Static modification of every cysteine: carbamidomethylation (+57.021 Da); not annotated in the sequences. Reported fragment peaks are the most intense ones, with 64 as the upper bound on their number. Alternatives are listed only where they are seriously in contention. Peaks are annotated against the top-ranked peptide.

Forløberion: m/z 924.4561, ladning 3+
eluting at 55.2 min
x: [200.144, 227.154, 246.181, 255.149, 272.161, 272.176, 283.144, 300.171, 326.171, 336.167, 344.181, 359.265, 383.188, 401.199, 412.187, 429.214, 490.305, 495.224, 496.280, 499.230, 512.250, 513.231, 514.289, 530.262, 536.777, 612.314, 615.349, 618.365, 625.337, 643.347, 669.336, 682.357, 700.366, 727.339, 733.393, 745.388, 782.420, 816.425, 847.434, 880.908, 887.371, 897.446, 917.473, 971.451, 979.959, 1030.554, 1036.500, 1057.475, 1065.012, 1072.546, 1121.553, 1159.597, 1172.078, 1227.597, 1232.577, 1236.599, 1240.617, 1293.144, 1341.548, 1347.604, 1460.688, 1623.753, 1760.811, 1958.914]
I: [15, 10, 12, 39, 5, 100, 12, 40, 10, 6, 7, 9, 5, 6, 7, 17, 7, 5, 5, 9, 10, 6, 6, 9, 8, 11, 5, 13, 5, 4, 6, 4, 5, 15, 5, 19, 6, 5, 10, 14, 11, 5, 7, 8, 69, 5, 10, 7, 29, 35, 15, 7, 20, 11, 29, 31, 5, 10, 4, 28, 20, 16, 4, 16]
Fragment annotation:
| m/z | ion |
|---|---|
| 246.18 | y2 |
| 359.27 | y3 |
| 490.31 | y4 |
| 618.37 | y5 |
| 733.39 | y6 |
| 847.43 | y7 |
| 1072.55 | y9 |
| 536.78 | y9^2+ |
| 1232.58 | y10 |
| 1347.60 | y11 |
| 1460.69 | y12 |
| 1623.75 | y13 |
| 1760.81 | y14 |
| 880.91 | y14^2+ |
| 1958.91 | y16 |
| 979.96 | y16^2+ |
| 1036.50 | y17^2+ |
| 1065.01 | y18^2+ |
| 1121.55 | y19^2+ |
| 1172.08 | y20^2+ |
| 1236.60 | y21^2+ |
| 1293.14 | y22^2+ |
| 300.17 | b2 |
| 429.21 | b3 |
| 530.26 | b4 |
| 643.35 | b5 |
| 700.37 | b6 |
| 971.45 | y16-NH3^2+ |
| 1227.60 | y21-H2O^2+ |
| 512.25 | b4-H2O |
| 625.34 | b5-H2O |
| 682.36 | b6-H2O |
| 272.18 | a2 |
| 615.35 | a5 |
| 272.16 | int. TLG |
| 326.17 | int. LET-H2O |
| 336.17 | int. PTH |
| 344.18 | int. LET |
| 499.23 | int. PTHY |
| 612.31 | int. PTHYI |
| 727.34 | int. PTHYID |
Ranking:
1) WLETLGIPTHYIDCPQNDQMLVK (very strong, 99%)
Modified residues: only the fixed ones | Calculated monoisotopic mass: 2770.3459 Da | Intensity explained: 77% | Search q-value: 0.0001 | Source protein: Phosphoribosylaminoimidazole-succinocarboxamide synthase (purC, P73471) | Protein positions: 73-95 | Protein's organism: Synechocystis sp.

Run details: The material is from Synechocystis sp. PCC 6803 substr. GT-I. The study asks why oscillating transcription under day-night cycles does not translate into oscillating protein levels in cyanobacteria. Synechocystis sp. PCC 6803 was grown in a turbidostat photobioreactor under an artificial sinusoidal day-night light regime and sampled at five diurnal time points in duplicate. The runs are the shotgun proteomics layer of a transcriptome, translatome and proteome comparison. Recorded for this sample: strain: PCC 6803 substrain GT-I; material: cells; medium: BG-11; setting: turbidostat photobioreactor, artificial day-night light regime, 7% CO2. The protease used was trypsin. Setup: Q Exactive HF, HCD.